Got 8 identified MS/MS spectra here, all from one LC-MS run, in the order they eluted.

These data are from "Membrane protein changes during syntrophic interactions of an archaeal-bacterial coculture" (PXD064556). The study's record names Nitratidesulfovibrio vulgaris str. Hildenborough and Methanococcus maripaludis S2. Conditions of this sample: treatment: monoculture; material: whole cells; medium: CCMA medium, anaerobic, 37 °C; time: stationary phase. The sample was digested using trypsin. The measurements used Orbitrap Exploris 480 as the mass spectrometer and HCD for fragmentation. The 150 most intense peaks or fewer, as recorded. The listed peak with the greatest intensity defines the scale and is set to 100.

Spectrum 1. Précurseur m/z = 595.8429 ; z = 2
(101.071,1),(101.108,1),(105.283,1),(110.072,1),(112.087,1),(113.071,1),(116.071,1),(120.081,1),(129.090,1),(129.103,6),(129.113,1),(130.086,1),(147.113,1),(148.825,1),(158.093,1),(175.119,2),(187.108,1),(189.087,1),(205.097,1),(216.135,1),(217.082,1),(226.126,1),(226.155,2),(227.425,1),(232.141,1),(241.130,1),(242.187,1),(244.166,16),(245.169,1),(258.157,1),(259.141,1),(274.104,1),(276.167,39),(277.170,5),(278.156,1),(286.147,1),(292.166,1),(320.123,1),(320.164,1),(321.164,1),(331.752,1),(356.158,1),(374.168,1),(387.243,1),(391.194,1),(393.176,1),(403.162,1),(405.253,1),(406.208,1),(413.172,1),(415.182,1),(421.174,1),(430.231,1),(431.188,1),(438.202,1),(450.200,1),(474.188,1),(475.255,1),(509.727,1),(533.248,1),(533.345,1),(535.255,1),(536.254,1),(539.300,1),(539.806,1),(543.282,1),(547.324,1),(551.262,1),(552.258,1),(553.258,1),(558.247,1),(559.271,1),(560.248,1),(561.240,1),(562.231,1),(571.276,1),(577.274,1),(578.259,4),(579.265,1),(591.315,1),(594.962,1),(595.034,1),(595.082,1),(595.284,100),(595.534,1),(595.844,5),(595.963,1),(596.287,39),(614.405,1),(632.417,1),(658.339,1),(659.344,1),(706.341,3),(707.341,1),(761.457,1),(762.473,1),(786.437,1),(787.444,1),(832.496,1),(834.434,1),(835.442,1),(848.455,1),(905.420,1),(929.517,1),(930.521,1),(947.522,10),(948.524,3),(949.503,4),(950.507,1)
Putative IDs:
* LKYKVEADPK (confident)
PTMs: none; Share of listed intensity explained: 22%; Backbone bonds with an ion: 9 of 9; Taxon: Methanococcus maripaludis; Observed mass: 1189.671 Da; Stretches of unproven order: none
Fragment assignments:
  101.108 imm(K)
  129.103 y1-H2O
  130.086 y1-NH3
  147.113 y1
  226.155 y2-H2O
  242.187 b2
  244.166 y2
  245.169 y2+i
  387.243 b3-H2O
  405.253 b3
  415.182 internal VEAD
  430.231 y4
  475.255 y8²⁺
  533.345 b4
  539.300 y9²⁺
  539.806 y9²⁺+i
  559.271 y5
  595.844 precursor²⁺
  614.405 b5-H2O
  632.417 b5
  658.339 y6
  659.344 y6+i
  761.457 b6
  786.437 y7
  787.444 y7+i
  832.496 b7
  929.517 b8-H2O
  930.521 b8-H2O+i
  947.522 b8
  948.524 b8+i
  949.503 y8
  950.507 y8+i

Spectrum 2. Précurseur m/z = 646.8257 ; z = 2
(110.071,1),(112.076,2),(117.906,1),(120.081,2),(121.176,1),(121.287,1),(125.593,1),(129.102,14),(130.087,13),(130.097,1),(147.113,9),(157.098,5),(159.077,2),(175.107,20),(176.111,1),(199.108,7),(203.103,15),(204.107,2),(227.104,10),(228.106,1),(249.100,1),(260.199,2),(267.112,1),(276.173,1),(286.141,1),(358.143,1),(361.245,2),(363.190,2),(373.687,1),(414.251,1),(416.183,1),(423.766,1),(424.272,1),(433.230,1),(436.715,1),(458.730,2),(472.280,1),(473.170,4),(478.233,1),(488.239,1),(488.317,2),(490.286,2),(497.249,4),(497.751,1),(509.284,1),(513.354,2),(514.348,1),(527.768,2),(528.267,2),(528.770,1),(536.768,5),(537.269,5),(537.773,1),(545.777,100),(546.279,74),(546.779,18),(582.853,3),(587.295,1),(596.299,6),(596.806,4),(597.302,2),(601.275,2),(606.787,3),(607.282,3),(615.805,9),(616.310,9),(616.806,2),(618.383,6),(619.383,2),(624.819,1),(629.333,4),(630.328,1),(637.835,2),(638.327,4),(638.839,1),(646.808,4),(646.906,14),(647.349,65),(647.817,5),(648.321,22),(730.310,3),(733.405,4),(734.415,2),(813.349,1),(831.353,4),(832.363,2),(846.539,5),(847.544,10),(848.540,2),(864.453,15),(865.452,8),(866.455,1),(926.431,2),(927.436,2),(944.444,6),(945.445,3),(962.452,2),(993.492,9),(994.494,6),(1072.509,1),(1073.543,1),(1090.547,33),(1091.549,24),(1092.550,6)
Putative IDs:
* TTPEMDKETIK (confident)
PTMs: none; Share of listed intensity explained: 65%; Backbone bonds with an ion: 10 of 10; Taxon: Methanococcus maripaludis; Observed mass: 1291.637 Da; Stretches of unproven order: none
Fragment assignments:
  129.102 y1-H2O
  130.087 y1-NH3
  147.113 y1
  175.107 a2
  176.111 a2+i
  199.108 internal TP
  203.103 b2
  204.107 b2+i
  227.104 internal PE
  228.106 internal PE+i
  260.199 y2
  358.143 internal PEM
  361.245 y3
  472.280 y4-H2O
  473.170 internal PEMD
  488.239 y8-H2O²⁺
  490.286 y4
  497.249 y8²⁺
  497.751 y8²⁺+i
  536.768 y9-H2O²⁺
  537.269 y9-H2O²⁺+i
  537.773 y9-H2O²⁺+2i
  545.777 y9²⁺
  546.279 y9²⁺+i
  546.779 y9²⁺+2i
  587.295 y10-H2O²⁺
  596.299 y10²⁺
  596.806 y10²⁺+i
  597.302 y10²⁺+2i
  618.383 y5
  619.383 y5+i
  730.310 internal PEMDKE
  733.405 y6
  864.453 y7
  865.452 y7+i
  866.455 y7+2i
  993.492 y8
  994.494 y8+i
  1090.547 y9
  1091.549 y9+i
  1092.550 y9+2i

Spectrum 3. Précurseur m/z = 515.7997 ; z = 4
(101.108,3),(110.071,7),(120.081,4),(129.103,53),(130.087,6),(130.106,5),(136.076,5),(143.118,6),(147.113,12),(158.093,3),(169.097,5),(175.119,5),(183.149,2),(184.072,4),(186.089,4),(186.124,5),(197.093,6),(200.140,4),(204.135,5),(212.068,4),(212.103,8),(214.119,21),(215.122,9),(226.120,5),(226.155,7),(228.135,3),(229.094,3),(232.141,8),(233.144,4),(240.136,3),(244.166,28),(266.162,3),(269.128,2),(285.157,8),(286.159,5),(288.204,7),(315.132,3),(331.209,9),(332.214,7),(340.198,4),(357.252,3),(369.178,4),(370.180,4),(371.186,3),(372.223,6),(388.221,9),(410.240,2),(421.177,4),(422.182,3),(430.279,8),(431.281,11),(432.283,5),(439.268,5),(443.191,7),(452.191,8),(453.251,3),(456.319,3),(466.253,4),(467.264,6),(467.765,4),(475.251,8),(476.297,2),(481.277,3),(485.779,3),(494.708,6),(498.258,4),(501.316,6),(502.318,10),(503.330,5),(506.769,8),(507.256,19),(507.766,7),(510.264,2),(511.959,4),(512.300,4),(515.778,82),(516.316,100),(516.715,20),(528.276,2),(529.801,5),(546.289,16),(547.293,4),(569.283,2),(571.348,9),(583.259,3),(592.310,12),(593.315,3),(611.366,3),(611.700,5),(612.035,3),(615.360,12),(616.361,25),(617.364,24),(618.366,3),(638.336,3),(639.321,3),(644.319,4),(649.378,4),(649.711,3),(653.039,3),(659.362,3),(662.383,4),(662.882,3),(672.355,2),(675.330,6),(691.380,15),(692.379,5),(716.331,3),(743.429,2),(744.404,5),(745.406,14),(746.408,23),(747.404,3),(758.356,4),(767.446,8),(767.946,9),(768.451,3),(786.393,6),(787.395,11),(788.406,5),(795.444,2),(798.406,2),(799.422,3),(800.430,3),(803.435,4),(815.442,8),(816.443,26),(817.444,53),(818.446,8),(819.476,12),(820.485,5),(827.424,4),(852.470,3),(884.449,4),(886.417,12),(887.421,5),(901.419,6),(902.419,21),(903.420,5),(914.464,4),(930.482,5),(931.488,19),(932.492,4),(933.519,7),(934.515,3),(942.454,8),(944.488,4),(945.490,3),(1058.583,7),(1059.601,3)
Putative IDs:
* NNGIKPIHKPQYVDVLPK (confident)
PTMs: none; Share of listed intensity explained: 21%; Backbone bonds with an ion: 11 of 17; Taxon: Methanococcus maripaludis; Observed mass: 2059.170 Da; Stretches of unproven order: G3-K5, P6-I7, H8-K9, Q11-V13
Fragment assignments:
  101.108 imm(K)
  110.071 imm(H)
  129.103 y1-H2O
  130.087 y1-NH3
  130.106 y1-H2O+i
  136.076 imm(Y)
  147.113 y1
  212.068 b2-NH3
  226.155 y2-H2O
  229.094 b2
  244.166 y2
  357.252 y3
  456.319 y4
  481.277 y8²⁺
  510.264 b5-NH3
  511.959 y13³⁺
  529.801 y9²⁺
  571.348 y5
  611.366 y16³⁺
  611.700 y16³⁺+i
  612.035 y16³⁺+2i
  649.378 y17³⁺
  649.711 y17³⁺+i
  662.383 y11²⁺
  662.882 y11²⁺+i
  745.406 b13²⁺
  767.446 y13²⁺
  767.946 y13²⁺+i
  768.451 y13²⁺+2i
  816.443 y7-NH3
  852.470 b15²⁺
  1058.583 y9
Likely co-fragmented peptide: GIKIEDDDIASPSGK (3+), giving y2 204.135, y4 388.221, y5 475.251, y6 546.289, b8 886.417

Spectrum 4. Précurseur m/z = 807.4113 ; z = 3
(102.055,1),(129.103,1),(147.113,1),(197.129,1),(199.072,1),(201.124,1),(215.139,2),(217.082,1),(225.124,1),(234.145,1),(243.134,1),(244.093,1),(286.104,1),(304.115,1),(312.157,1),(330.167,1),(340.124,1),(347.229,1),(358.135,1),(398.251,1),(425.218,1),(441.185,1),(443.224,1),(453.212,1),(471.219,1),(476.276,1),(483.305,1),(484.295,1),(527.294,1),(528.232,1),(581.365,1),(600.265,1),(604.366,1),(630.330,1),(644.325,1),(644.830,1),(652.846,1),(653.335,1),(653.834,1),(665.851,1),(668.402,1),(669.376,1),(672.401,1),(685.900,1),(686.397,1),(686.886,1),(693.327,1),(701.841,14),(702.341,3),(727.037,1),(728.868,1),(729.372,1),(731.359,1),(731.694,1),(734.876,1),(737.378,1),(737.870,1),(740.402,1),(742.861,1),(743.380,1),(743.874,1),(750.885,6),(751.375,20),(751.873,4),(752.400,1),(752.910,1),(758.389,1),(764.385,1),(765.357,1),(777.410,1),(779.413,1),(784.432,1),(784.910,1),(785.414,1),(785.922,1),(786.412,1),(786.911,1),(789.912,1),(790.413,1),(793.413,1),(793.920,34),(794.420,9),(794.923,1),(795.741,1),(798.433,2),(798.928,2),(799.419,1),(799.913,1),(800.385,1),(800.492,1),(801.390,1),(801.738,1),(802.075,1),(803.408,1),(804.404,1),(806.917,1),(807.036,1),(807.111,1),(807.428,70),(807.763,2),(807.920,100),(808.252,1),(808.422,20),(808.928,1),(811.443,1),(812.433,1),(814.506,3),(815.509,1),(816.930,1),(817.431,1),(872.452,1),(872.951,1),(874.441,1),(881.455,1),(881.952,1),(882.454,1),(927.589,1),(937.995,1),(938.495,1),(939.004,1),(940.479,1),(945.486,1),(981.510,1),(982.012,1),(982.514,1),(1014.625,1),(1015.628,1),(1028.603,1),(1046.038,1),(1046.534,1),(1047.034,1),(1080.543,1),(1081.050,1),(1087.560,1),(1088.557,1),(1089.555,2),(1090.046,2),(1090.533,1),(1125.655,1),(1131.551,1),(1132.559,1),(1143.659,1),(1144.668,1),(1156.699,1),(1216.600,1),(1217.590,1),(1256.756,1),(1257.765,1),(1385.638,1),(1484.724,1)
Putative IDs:
* ELSESIEEMSEKEVKPEVTVK (probable)
PTMs: none; Share of listed intensity explained: 6%; Backbone bonds with an ion: 13 of 20; Taxon: Methanococcus maripaludis; Observed mass: 2419.212 Da; Stretches of unproven order: E1-L2, E8-M9, S10-E11, E13-V14, P16-V18, T19-V20
Fragment assignments:
  102.055 a1
  129.103 y1-H2O
  147.113 y1
  215.139 a2
  225.124 b2-H2O
  243.134 b2
  312.157 b3-H2O
  330.167 b3
  347.229 y3
  528.232 b5-H2O
  672.401 y6
  686.886 y12²⁺
  800.492 y7
  801.738 precursor-NH3³⁺
  802.075 precursor-NH3³⁺+i
  816.930 y14²⁺
  817.431 y14²⁺+i
  872.452 y15-H2O²⁺
  872.951 y15-H2O²⁺+i
  881.455 y15²⁺
  881.952 y15²⁺+i
  882.454 y15²⁺+2i
  937.995 y16²⁺
  938.495 y16²⁺+i
  939.004 y16²⁺+2i
  981.510 y17²⁺
  982.012 y17²⁺+i
  982.514 y17²⁺+2i
  1028.603 y9
  1046.038 y18²⁺
  1046.534 y18²⁺+i
  1047.034 y18²⁺+2i
  1080.543 y19-H2O²⁺
  1081.050 y19-H2O²⁺+i
  1089.555 y19²⁺
  1156.699 y10
Likely co-fragmented peptide: ENNLESIPIKELSK (2+), giving y2 234.145, b2 244.093, b3 358.135, b4 471.219, y4 476.276, b5 600.265, y5 604.366, b7 800.385, y7 814.506, y8 927.589, y9 1014.625, y10 1143.659, y11 1256.756

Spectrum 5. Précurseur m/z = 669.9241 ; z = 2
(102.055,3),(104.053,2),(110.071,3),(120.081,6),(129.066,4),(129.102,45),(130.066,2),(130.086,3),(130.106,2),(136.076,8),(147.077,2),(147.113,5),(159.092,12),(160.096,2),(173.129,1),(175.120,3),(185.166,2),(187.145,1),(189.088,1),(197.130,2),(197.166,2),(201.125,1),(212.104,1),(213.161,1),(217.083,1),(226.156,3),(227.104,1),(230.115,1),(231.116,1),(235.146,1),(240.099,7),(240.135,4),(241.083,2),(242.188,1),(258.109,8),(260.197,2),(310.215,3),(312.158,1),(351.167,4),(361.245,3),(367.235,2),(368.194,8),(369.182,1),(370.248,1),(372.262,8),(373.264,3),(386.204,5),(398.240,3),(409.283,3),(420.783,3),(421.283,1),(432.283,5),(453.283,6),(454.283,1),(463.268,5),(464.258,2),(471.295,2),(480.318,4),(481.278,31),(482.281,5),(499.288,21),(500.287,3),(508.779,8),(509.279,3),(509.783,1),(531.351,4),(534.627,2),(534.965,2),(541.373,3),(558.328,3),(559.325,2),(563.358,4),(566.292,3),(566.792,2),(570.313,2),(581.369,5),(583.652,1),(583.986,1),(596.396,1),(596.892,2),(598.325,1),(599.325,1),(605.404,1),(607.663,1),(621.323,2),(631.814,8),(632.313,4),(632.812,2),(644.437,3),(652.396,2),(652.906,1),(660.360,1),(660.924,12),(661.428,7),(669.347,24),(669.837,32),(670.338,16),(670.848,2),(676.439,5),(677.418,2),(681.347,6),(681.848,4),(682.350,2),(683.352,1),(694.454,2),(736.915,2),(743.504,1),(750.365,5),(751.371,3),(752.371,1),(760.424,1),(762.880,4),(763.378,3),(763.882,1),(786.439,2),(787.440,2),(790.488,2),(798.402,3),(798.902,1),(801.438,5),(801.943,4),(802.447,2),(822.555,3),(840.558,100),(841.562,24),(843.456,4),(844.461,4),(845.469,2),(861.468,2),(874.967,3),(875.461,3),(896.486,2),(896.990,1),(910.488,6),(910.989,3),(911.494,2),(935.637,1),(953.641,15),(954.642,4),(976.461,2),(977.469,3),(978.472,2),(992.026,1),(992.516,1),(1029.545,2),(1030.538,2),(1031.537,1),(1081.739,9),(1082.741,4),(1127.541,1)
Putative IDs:
* EQKIPVIVATLK (confident)
PTMs: none; Share of listed intensity explained: 53%; Backbone bonds with an ion: 11 of 11; Taxon: Methanococcus maripaludis; Observed mass: 1337.834 Da; Stretches of unproven order: none
Fragment assignments:
  102.055 a1
  129.102 y1-H2O
  130.086 y1-NH3
  130.106 y1-H2O+i
  147.113 y1
  185.166 internal VI-CO
  197.130 internal PV
  213.161 internal VI
  230.115 a2
  240.099 b2-H2O
  241.083 b2-NH3
  242.188 y2-H2O
  258.109 b2
  260.197 y2
  310.215 internal IPV
  361.245 y3
  368.194 b3-H2O
  369.182 b3-NH3
  370.248 internal QKI
  386.204 b3
  409.283 internal PVIV
  420.783 y8²⁺
  421.283 y8²⁺+i
  432.283 y4
  471.295 a4
  480.318 internal PVIVA
  481.278 b4-H2O
  482.281 b4-H2O+i
  499.288 b4
  500.287 b4+i
  531.351 y5
  541.373 y10²⁺
  581.369 internal PVIVAT
  596.396 y11-H2O²⁺
  596.892 y11-NH3²⁺
  605.404 y11²⁺
  644.437 y6
  660.924 precursor-H2O²⁺
  661.428 precursor-H2O²⁺+i
  743.504 y7
  790.488 b7-H2O
  840.558 y8
  841.562 y8+i
  935.637 y9-H2O
  953.641 y9
  954.642 y9+i
  1081.739 y10
  1082.741 y10+i

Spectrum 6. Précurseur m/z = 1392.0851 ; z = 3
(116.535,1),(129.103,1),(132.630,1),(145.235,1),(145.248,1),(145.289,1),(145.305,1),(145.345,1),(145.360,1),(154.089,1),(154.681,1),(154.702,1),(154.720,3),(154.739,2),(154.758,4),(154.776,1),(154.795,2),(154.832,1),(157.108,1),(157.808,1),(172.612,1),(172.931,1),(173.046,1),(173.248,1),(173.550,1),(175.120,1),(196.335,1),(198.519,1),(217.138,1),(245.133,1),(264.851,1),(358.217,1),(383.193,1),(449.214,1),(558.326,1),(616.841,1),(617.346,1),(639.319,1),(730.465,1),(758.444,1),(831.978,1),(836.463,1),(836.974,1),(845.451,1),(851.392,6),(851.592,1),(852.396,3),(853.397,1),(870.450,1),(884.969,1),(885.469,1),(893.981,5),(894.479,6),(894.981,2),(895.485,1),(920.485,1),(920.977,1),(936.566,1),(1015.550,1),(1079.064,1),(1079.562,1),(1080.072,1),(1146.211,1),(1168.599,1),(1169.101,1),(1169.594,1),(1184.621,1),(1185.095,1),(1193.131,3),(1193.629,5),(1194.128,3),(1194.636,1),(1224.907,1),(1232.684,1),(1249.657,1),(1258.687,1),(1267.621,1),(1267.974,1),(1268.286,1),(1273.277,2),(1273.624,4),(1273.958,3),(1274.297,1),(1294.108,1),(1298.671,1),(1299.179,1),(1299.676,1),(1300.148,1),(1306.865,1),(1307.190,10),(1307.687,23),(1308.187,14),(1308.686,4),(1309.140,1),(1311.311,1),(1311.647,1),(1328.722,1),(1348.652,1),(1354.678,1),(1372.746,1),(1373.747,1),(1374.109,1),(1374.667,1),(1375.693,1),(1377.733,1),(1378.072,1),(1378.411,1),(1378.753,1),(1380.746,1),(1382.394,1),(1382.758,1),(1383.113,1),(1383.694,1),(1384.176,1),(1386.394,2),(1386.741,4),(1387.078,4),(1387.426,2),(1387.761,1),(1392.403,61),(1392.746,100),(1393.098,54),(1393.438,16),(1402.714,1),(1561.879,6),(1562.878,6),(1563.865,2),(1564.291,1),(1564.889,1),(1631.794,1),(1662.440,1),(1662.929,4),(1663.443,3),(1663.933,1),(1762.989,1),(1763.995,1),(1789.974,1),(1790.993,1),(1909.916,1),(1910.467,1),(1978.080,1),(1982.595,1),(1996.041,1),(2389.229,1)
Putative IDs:
* RYESSIDGLVRVPAKDQLELDIDPSYVITGNFPVVIR (probable)
PTMs: none; Share of listed intensity explained: 26%; Backbone bonds with an ion: 11 of 36; Taxon: Methanococcus maripaludis; Observed mass: 4173.233 Da; Stretches of unproven order: R1-E3, S4-D7, G8-K15, Q17-E19, L20-D21, P24-V27, I28-N31, F32-I36
Fragment assignments:
  157.108 y1-H2O
  175.120 y1
  449.214 b3
  558.326 y10²⁺
  730.465 y6
  836.463 b15²⁺
  851.392 b7
  852.396 b7+i
  853.397 b7+2i
  884.969 b16-H2O²⁺
  885.469 b16-NH3²⁺
  893.981 b16²⁺
  894.479 b16²⁺+i
  894.981 b16²⁺+2i
  895.485 b16²⁺+3i
  1079.064 b19²⁺
  1079.562 b19²⁺+i
  1080.072 b19²⁺+2i
  1184.621 b21-NH3²⁺
  1193.131 b21²⁺
  1193.629 b21²⁺+i
  1194.128 b21²⁺+2i
  1194.636 b21²⁺+3i
  1249.657 b22²⁺
  1298.671 b23-NH3²⁺
  1299.179 b23-NH3²⁺+i
  1299.676 b23-NH3²⁺+2i
  1307.190 b23²⁺
  1307.687 y23-NH3²⁺
  1308.187 y23-NH3²⁺+i
  1308.686 y23-NH3²⁺+2i
  1386.394 precursor-NH3³⁺
  1561.879 y14
  1562.878 y14+i
  1662.440 y30²⁺
  1789.974 y16
  1790.993 y16+i

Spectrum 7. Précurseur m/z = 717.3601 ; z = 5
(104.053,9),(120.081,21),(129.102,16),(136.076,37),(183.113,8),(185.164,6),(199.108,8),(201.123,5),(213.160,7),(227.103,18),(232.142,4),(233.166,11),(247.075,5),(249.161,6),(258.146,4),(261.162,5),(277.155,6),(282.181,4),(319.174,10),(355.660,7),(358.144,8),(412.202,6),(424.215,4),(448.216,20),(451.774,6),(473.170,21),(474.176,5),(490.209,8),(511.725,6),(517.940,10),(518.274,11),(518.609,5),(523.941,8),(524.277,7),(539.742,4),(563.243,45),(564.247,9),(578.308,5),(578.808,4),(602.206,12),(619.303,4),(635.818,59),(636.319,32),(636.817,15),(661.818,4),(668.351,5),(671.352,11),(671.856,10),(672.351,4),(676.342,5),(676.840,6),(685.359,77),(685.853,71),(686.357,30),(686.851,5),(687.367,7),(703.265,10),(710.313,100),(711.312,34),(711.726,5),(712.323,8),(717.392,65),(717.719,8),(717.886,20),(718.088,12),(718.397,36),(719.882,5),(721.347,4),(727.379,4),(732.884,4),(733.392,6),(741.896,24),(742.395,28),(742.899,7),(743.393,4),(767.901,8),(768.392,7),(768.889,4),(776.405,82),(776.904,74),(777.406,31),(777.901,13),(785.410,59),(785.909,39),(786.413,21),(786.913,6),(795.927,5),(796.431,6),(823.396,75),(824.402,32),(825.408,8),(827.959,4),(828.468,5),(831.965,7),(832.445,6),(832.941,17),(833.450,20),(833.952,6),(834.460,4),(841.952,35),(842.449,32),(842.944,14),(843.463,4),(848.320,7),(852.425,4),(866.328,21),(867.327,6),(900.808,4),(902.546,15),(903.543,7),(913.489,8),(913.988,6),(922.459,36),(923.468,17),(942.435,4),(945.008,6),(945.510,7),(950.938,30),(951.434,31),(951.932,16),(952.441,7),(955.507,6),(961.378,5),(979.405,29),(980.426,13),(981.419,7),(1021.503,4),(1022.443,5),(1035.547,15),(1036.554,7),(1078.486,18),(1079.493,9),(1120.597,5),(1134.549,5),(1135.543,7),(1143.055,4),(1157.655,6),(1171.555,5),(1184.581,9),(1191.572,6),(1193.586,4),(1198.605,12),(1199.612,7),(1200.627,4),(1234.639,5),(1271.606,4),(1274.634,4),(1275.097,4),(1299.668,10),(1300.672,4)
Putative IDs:
* KEYKHPAGLMDVLSIPEMDETYLVLFDESGR (confident)
PTMs: none; Share of listed intensity explained: 69%; Backbone bonds with an ion: 17 of 30; Taxon: Methanococcus maripaludis; Observed mass: 3581.764 Da; Stretches of unproven order: K1-E2, Y3-M10, P16-E20, G30-R31
Fragment assignments:
  104.053 imm(M)
  120.081 imm(F)
  136.076 imm(Y)
  183.113 internal LS-H2O
  185.164 internal VL-CO
  199.108 internal PE-CO
  201.123 internal LS
  213.160 internal VL
  227.103 internal PE
  232.142 y2
  233.166 internal LF-CO
  247.075 internal MD
  249.161 internal YL-CO
  258.146 b2
  261.162 internal LF
  277.155 internal YL
  319.174 y3
  355.660 y6²⁺
  358.144 internal PEM
  412.202 y7²⁺
  424.215 b11³⁺
  448.216 y4
  473.170 internal PEMD
  474.176 internal PEMD+i
  518.274 y9²⁺
  523.941 b14³⁺
  524.277 b14³⁺+i
  563.243 y5
  564.247 y5+i
  578.308 b10²⁺
  578.808 b10²⁺+i
  635.818 b11²⁺
  636.319 b11²⁺+i
  636.817 b11²⁺+2i
  668.351 b5-H2O
  676.342 b12-H2O²⁺
  676.840 b12-NH3²⁺
  685.359 b12²⁺
  703.265 internal PEMDET
  710.313 y6
  711.312 y6+i
  732.884 b13-H2O²⁺
  733.392 b13-NH3²⁺
  741.896 b13²⁺
  742.395 b13²⁺+i
  742.899 b13²⁺+2i
  776.405 b14-H2O²⁺
  776.904 b14-H2O²⁺+i
  777.406 b14-H2O²⁺+2i
  777.901 b14-H2O²⁺+3i
  785.410 b14²⁺
  785.909 b14²⁺+i
  786.413 b14²⁺+2i
  786.913 b14²⁺+3i
  823.396 y7
  824.402 y7+i
  825.408 y7+2i
  832.941 b15-H2O²⁺
  833.450 b15-NH3²⁺
  833.952 b15-NH3²⁺+i
  834.460 b15-NH3²⁺+2i
  841.952 b15²⁺
  842.449 b15²⁺+i
  842.944 b15²⁺+2i
  922.459 y8
  923.468 y8+i
  942.435 y16-NH3²⁺
  950.938 y16²⁺
  951.434 y16²⁺+i
  951.932 y16²⁺+2i
  952.441 y16²⁺+3i
  1035.547 y9
  1036.554 y9+i
  1184.581 b21-NH3²⁺
  1198.605 y10
  1199.612 y10+i
  1271.606 y22-NH3²⁺
  1299.668 y11
  1300.672 y11+i

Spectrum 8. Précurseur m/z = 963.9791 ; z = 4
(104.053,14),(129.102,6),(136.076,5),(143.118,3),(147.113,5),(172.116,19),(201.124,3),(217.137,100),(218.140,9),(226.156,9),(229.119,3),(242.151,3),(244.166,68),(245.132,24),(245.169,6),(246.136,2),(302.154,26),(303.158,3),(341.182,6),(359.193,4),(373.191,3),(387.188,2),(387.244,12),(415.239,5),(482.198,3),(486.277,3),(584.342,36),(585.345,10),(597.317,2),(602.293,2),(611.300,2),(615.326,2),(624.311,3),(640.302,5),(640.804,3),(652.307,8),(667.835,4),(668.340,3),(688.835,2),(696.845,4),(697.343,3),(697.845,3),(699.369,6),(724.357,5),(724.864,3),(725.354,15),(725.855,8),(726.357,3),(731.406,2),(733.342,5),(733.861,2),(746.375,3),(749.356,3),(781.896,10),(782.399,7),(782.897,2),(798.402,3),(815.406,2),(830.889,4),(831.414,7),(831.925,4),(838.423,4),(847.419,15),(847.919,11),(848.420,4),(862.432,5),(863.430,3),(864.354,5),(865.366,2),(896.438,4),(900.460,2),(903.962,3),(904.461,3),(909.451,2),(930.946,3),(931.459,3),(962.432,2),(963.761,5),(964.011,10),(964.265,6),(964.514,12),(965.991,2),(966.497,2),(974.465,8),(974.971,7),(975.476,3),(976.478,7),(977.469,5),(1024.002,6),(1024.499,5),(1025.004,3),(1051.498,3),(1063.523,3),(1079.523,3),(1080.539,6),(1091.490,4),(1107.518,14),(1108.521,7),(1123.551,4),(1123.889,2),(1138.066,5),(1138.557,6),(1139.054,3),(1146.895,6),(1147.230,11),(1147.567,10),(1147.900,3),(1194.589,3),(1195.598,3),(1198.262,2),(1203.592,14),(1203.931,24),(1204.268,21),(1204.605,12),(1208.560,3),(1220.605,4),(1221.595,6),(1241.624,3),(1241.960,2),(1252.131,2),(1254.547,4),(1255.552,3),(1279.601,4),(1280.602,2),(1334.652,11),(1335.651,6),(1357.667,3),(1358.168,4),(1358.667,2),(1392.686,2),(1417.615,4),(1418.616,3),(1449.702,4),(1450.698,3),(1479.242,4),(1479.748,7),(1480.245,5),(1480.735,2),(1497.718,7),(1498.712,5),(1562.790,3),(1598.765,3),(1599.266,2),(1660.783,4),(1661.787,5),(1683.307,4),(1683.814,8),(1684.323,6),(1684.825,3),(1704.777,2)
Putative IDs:
* MIGLAESGHPGGSLSAIDIVSSLYYNIMNYDPKDPK (confident)
PTMs: none; Share of listed intensity explained: 69%; Backbone bonds with an ion: 24 of 35; Taxon: Methanococcus maripaludis; Observed mass: 3851.887 Da; Stretches of unproven order: M1-I2, S7-H9, P10-G12, S13-A16, S22-L23, I27-M28, P32-K33
Fragment assignments:
  104.053 imm(M)
  129.102 y1-H2O
  136.076 imm(Y)
  147.113 y1
  201.124 internal SL
  217.137 a2
  218.140 a2+i
  226.156 y2-H2O
  229.119 internal ID
  242.151 internal GLA
  244.166 y2
  245.132 b2
  245.169 y2+i
  246.136 b2+i
  302.154 b3
  303.158 b3+i
  341.182 y3-H2O
  359.193 y3
  387.188 internal SAID
  387.244 a4
  415.239 b4
  486.277 b5
  584.342 y5
  585.345 y5+i
  597.317 b6-H2O
  602.293 y10-NH3²⁺
  615.326 b6
  667.835 y11²⁺
  668.340 y11²⁺+i
  688.835 b15-H2O²⁺
  699.369 y6
  724.357 b16-H2O²⁺
  724.864 b16-H2O²⁺+i
  749.356 y12²⁺
  830.889 y13²⁺
  838.423 b18-H2O²⁺
  847.419 b18²⁺
  847.919 b18²⁺+i
  848.420 b18²⁺+2i
  862.432 y7
  863.430 y7+i
  896.438 b9
  903.962 b19²⁺
  904.461 b19²⁺+i
  930.946 y15²⁺
  974.465 y16²⁺
  974.971 y16²⁺+i
  975.476 y16²⁺+2i
  976.478 y8
  1024.002 y17²⁺
  1024.499 y17²⁺+i
  1025.004 y17²⁺+2i
  1080.539 y18²⁺
  1107.518 b12
  1108.521 b12+i
  1138.066 y19²⁺
  1146.895 y32³⁺
  1147.230 y32³⁺+i
  1147.567 y32³⁺+2i
  1147.900 y32³⁺+3i
  1194.589 y20²⁺
  1203.592 y34³⁺
  1203.931 y34³⁺+i
  1204.268 y34³⁺+2i
  1204.605 y34³⁺+3i
  1220.605 y10
  1221.595 y21-NH3²⁺
  1334.652 y11
  1335.651 y11+i
  1479.242 y27²⁺
  1479.748 y27²⁺+i
  1480.245 y27²⁺+2i
  1480.735 y27²⁺+3i
  1497.718 y12
  1498.712 y12+i
  1660.783 y13
  1661.787 y13+i